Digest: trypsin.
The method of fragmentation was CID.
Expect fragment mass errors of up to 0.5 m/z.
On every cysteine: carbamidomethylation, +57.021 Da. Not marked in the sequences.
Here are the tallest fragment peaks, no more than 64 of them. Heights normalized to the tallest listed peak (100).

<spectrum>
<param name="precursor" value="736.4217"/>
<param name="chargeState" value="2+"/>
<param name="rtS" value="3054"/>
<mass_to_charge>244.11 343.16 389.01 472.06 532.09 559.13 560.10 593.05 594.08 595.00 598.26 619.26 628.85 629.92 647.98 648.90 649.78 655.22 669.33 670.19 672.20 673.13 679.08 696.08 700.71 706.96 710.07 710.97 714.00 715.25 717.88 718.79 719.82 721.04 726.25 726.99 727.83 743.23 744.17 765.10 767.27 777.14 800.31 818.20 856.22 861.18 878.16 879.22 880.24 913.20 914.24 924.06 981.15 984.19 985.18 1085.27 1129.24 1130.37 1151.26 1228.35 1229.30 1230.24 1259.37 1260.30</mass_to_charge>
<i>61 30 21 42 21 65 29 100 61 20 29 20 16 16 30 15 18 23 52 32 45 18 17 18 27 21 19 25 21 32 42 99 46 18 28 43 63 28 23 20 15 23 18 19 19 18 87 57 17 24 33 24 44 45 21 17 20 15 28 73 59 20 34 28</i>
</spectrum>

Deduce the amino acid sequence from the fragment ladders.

The 2+ precursor ion, m/z 736.4217, has neutral mass 1470.829 Da.

y ions: C-terminus first, starting mass water plus a proton (19.018):
y2 244.11: +225.09 = possibly K/Q + P
y3 343.16: +99.05 = V
y4 472.06: +128.90 = E
y5 559.13: +87.07 = S
y6 672.20: +113.07 = L/I
y7 743.23: +71.03 = A
y8 856.22: +112.99 = L/I
y(n) 984.19: +127.97 = possibly K/Q, or A + G
y(n) 1085.27: +101.08 = T
y(n) 1259.37: +174.10 = maybe S + S
Going from the last y ion to the whole peptide (MH+): 212.47 = possibly D + P, or L/I + V

b-ion ladder, read starting at the N-terminus, from a single proton (1.007):
b(n) 800.31: +799.30 = a stretch of undetermined residues
b(n) 913.20: +112.89 = L/I
b(n) 1129.24: +216.04 = possibly D + T, or E + S
b(n) 1228.35: +99.11 = V
Remainder from the last b ion to MH+ minus water: 225.48 = possibly K/Q + P

From these steps alone: <gap 212.47><gap 174.10>T<gap 127.97>LALSEV<gap 225.09>. L is written for L/I.

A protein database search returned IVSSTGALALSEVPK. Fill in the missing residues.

- IV: calculated 212.152, observed 212.47
- SS: calculated 174.064, observed 174.10
- GA: calculated 128.059, observed 127.97
- PK: calculated 225.148, observed 225.09
Its calculated mass is 1470.829 Da, and the precursor gives 1470.829.

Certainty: almost certain, 99%
Fragment ions: y2 (244.11); y3 (343.16); y4 (472.06); y5 (559.13); y5 13C (560.10); b7-H2O (598.26); y6-NH3 (655.22); y6 (672.20); y6 13C (673.13); y7-NH3 (726.25); parent-H2O++ (726.99); y7 (743.23); b9 (800.31); y8 (856.22); b10 (913.20); y10 (984.19); y10 13C (985.18); y11 (1085.27); b12 (1129.24); b12 13C (1130.37); b13 (1228.35); b13 13C (1229.30); y13 (1259.37); y13 13C (1260.30)